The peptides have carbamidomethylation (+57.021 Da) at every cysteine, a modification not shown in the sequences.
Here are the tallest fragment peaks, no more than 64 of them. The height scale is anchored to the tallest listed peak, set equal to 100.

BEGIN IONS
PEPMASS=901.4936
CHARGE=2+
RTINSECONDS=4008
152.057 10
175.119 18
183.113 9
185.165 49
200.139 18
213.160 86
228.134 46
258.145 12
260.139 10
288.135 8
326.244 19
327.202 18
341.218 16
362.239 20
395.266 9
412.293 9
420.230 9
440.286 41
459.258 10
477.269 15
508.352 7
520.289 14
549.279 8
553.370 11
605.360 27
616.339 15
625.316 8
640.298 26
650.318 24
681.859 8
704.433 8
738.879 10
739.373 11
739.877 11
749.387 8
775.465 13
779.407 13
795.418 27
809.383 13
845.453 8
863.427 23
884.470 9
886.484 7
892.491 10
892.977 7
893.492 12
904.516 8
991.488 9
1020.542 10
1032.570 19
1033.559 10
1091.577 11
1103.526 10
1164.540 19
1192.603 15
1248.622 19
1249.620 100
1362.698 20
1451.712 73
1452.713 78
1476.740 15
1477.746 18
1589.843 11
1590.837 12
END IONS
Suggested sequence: IVLNIGCGAEAVKDSKK
Probability: 99%
Next best: none close
Mods: only the fixed ones
Calculated monoisotopic mass: 1800.9768 Da
Bond coverage: 12 of 16
Order not fixed by the main ion series: I1-V2, G8-A9, S15-K17
Peak identities: 362.239 is y3, 477.269 is y4, 605.360 is y5, 704.433 is y6, 775.465 is y7, 904.516 is y8, 1032.570 is y10, 1192.603 is y11, 1249.620 is y12, 625.316 is y12 2+, 1362.698 is y13, 681.859 is y13 2+, 1476.740 is y14, 738.879 is y14 2+, 1589.843 is y15, 795.418 is y15 2+, 213.160 is b2, 326.244 is b3, 440.286 is b4, 553.370 is b5, 459.258 is y4-H2O, 886.484 is y8-H2O, 185.165 is a2, 412.293 is a4, 892.491 is parent-H2O 2+, 892.977 is parent-NH3 2+, 200.139 is int LN-CO, 228.134 is int LN, 327.202 is int VLN, 341.218 is int LNI, 1477.746 is y14 13C, 1590.837 is y15 13C

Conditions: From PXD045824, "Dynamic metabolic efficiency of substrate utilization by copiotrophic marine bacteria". Organisms in this study: Alteromonas macleodii and Ruegeria pomeroyi DSS-3. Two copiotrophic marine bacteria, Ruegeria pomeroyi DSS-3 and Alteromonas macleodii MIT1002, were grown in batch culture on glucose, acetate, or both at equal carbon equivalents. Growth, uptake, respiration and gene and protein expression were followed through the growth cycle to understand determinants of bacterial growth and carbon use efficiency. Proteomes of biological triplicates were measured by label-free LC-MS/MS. Experimental condition: strain: DSS-3; material: cells; medium: glucose + acetate. The peptides result from digestion with trypsin. The mass spectrometer used for acquisition was Orbitrap Fusion.